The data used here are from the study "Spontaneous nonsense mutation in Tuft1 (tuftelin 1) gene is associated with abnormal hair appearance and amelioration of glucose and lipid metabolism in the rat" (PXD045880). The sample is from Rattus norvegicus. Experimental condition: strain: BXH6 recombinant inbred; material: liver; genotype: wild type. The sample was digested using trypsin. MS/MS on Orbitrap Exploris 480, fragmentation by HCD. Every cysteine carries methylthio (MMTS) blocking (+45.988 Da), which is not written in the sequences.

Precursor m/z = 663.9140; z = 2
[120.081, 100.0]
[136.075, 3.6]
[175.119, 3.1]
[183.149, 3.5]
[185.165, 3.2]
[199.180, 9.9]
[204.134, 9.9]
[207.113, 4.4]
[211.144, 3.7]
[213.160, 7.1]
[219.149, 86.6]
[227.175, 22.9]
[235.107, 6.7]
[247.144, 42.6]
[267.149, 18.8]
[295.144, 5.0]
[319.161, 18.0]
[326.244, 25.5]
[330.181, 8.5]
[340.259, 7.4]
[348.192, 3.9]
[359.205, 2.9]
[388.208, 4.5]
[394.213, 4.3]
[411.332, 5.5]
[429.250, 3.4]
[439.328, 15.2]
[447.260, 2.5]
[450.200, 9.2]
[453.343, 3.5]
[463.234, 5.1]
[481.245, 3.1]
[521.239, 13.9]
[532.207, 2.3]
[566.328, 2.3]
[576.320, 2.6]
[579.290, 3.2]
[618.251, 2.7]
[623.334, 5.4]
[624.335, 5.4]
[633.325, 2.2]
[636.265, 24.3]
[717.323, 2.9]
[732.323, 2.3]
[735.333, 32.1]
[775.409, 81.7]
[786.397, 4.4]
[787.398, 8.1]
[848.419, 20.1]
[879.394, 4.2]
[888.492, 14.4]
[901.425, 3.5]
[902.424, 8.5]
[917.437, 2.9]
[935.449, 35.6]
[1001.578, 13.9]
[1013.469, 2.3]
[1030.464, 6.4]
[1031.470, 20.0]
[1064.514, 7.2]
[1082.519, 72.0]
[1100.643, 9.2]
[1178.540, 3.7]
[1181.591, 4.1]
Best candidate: LLVLLPVGYPSR (prob. 99%)
Formula: C64H107N15O15
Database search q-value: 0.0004
From protein: Iodotyrosine deiodinase 1 (Iyd, Q5BK17)
Protein positions: 255-266
Protein's organism: Rattus norvegicus
Order taken from the database: P6-V7, G8-Y9, P10-S11
Peak identities: 775.409 y7, 326.244 b3, 227.175 b2, 439.328 b4, 888.492 y8, 1001.578 y9, 199.180 a2, 1100.643 y10, 411.332 a4, 388.208 y7(2+), 136.075 immonium Y, 579.290 y5, 175.119 y1, 359.205 y3